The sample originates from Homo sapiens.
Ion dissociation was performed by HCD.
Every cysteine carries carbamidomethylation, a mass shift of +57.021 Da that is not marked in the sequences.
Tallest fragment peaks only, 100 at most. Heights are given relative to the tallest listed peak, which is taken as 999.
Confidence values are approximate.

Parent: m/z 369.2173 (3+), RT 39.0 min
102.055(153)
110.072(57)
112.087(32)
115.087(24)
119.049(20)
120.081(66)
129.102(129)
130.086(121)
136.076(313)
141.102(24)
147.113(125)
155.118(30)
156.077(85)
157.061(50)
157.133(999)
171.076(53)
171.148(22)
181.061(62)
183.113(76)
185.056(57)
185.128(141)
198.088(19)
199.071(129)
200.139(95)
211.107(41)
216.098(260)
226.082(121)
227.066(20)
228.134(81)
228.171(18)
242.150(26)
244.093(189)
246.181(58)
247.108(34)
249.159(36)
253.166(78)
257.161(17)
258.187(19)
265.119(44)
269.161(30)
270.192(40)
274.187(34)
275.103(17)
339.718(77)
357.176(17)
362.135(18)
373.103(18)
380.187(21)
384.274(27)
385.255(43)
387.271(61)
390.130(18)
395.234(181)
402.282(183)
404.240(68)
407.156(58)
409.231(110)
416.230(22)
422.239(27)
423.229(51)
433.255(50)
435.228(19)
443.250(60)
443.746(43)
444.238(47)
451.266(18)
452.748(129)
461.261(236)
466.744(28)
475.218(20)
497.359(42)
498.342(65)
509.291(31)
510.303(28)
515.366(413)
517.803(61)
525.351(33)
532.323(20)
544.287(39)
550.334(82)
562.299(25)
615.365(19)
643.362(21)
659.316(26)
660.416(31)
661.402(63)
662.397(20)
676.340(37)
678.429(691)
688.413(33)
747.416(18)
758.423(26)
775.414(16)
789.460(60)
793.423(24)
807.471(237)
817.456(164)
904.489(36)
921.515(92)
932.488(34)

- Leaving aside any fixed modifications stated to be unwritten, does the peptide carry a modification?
  The answer is no.

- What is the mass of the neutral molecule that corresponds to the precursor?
  (m/z − 1.00728) × 3 = 1104.630 Da.

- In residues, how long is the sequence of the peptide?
  Residues: 9.

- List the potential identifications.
  ALNEYLRVK - 0.99

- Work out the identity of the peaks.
  157.133 (a(2)), 678.429 (y(5)), 515.366 (y(4)), 136.076 (Imm-Y), 216.098 (int NE-28), 807.471 (y(6)), 461.261 (y(7)^2+), 244.093 (int NE), 402.282 (y(3)), 395.234 (y(6)-18^2+), 102.055 (Imm-E), 185.128 (b(2)), 129.102 (y(1)-18), 452.748 (y(7)-17^2+), 147.113 (y(1)), 130.086 (y(1)-17), 226.082 (int NE-18), 200.139 (int LN-28), 921.515 (y(7)), 228.134 (int LN), 339.718 (y(5)^2+), 404.240 (y(6)^2+), 498.342 (y(4)-17), 661.402 (y(5)-17), 517.803 (y(8)^2+), 789.460 (y(6)-18), 246.181 (y(2)), 407.156 (int NEY), 433.255 (int YLR), 385.255 (y(3)-17), 497.359 (y(4)-18), 270.192 (int LR), 904.489 (y(7)-17), 112.087 (Imm-R-17), 509.291 (y(8)-17^2+), 384.274 (y(3)-18), 562.299 (int EYLR), 532.323 (int YLRV), 258.187 (y(4)^2+), 228.171 (y(2)-18), 357.176 (int LNE)

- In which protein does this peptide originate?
  Cytosolic 10-formyltetrahydrofolate dehydrogenase (ALDH1L1, O75891), residues 888 to 896.

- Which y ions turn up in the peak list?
  y1, y2, y3, y4, y5, y6, y7 and y8.